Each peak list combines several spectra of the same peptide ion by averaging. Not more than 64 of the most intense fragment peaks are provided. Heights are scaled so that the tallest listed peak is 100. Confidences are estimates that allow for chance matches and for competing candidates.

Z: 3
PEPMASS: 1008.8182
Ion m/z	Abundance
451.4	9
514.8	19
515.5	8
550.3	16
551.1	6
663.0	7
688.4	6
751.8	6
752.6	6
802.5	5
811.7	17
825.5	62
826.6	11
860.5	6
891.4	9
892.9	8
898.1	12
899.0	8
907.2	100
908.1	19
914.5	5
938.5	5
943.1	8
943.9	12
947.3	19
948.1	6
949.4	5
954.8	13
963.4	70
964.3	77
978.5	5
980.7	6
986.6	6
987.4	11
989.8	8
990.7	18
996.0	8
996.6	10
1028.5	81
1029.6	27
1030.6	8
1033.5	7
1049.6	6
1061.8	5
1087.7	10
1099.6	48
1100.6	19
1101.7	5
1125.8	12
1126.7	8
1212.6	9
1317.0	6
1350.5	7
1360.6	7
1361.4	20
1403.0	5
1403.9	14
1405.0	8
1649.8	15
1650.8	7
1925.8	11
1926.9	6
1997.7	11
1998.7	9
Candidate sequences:
1. (itraq8)-QYNLDNMM(ox)DGFYIAPAFM(ox)DK(itraq8) - possible
2. (itraq8)-QYNLDNM(ox)MDGFYIAPAFM(ox)DK(itraq8) - possible
Protein match: Ribulose bisphosphate carboxylase/oxygenase activase, chloroplastic (RCA, P10896)
Location: 121-140
Species: Arabidopsis thaliana
Interpreted peaks under the best match: 451.4 -> y1 +K(itraq8), 860.5 -> y4 +FM(ox)D, 1028.5 -> y6 +PA, 514.8 -> y6^2+, 1099.6 -> y7 +A, 550.3 -> y7^2+, 1212.6 -> y8 +I, 688.4 -> y9^2+ +Y, 987.4 -> y14^2+, 938.5 -> b5, 751.8 -> b10^2+, 1649.8 -> b11 +F, 825.5 -> b11^2+, 907.2 -> b12^2+ +Y, 1925.8 -> b13 +I, 963.4 -> b13^2+, 914.5 -> y5-NH3, 898.1 -> b12-H2O^2+, 1029.6 -> y6 M+1, 1100.6 -> y7 M+1, 1650.8 -> b11 M+1, 1926.9 -> b13 M+1

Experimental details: The biological material was derived from Arabidopsis thaliana. Method used for fragmentation: CID. MS2 resolution: low (0.5 m/z tolerance).